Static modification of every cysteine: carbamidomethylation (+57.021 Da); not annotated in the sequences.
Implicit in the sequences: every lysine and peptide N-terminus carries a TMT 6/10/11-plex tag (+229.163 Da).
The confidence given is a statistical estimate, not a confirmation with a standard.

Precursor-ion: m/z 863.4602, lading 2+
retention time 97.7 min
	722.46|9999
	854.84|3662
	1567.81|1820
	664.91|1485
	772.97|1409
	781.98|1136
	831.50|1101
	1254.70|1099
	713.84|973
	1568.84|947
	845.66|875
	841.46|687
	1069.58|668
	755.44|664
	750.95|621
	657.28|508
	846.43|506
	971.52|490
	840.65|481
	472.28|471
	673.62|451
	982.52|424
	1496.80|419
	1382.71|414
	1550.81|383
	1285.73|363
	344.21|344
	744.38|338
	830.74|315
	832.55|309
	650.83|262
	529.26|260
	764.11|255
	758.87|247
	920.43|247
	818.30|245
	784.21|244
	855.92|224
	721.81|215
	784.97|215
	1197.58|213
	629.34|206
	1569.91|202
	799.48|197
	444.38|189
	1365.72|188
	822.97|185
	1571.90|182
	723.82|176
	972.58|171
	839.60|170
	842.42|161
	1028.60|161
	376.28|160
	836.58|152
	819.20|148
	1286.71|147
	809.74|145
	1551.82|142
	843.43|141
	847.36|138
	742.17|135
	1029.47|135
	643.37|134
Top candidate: NQGQSNLKDTY
ID confidence: 0.99
Alternatives: none found
Formula: C68[13C]8H122N18[15N]2O25
Mass error: -2.4 ppm
Bond coverage: 9 of 10
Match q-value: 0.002
Organism: Rattus norvegicus
Neutral mass: 1724.906 Da
Specificity: one end was not made by the enzyme
Annotation: 344.21 (b1+), 472.28 (b2+), 529.26 (b3+), 629.34 (a4+), 657.28 (b4+), 664.91 (b8++), 722.46 (b9++), 744.38 (b5+), 755.44 (y4+), 772.97 (b10++), 841.46 (b6-NH3+), 842.42 (b6-NH3+ 13C), 854.84 (precursor-H2O++), 971.52 (b7+), 972.58 (b7+ 13C), 982.52 (y6+), 1069.58 (y7+), 1197.58 (y8+), 1254.70 (y9+), 1382.71 (y10+)

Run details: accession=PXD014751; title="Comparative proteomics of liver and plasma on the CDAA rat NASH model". The origin of the sample is Rattus norvegicus. Proteins were cut into peptides with trypsin. Acquisition: CID on Orbitrap Fusion Lumos. Fragments were measured at unit resolution, so match them within 0.5 m/z.